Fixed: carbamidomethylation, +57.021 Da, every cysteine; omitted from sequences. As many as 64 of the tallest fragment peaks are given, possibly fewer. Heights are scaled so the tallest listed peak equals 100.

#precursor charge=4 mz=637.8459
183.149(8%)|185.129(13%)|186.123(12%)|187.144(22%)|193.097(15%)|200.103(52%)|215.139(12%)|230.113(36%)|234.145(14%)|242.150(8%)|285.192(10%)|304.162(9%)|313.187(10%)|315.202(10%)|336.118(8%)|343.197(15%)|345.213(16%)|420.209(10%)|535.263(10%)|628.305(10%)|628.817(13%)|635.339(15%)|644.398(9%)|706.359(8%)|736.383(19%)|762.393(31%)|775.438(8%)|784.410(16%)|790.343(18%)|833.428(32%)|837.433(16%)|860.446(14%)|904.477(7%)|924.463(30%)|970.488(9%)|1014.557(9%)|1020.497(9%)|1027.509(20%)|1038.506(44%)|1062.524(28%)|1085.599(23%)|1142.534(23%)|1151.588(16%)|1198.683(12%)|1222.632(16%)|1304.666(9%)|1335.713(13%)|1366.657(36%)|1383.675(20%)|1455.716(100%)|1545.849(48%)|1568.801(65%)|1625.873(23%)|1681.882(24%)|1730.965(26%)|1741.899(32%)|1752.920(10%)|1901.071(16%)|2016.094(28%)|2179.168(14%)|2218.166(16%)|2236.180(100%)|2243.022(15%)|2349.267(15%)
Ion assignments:
* 2236.180 = y22
* 200.103 = b3
* 1545.849 = y15
* 1038.506 = y10
* 924.463 = y9
* 2016.094 = y20
* 1730.965 = y17
* 736.383 = y7
* 2218.166 = y22-18
* 837.433 = y8
* 1901.071 = y19
* 1222.632 = y12
* 1151.588 = y11
* 635.339 = y6
* 2349.267 = y23
* 2179.168 = y21
* 234.145 = y2
* 1335.713 = y13
* 285.192 = a4
* 313.187 = b4
* 420.209 = y4
* 1020.497 = y10-18
* 242.150 = ALG internal
* 336.118 = GYD internal
Assignment: GAALGYDGLGKPILALNSTTSKGESK [99%]
Modifications: none | Error: +0.0 ppm | Explained intensity: 41% | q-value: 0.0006 | Observed mass: 2547.354 Da

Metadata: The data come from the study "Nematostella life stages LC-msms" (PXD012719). Organism: Nematostella vectensis. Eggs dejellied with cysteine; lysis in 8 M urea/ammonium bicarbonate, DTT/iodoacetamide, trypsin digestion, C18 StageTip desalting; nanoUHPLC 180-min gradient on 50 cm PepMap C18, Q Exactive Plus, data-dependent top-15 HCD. The digest was prepared with trypsin. Where isotope peaks gave a fragment's charge, it was converted to its singly charged m/z.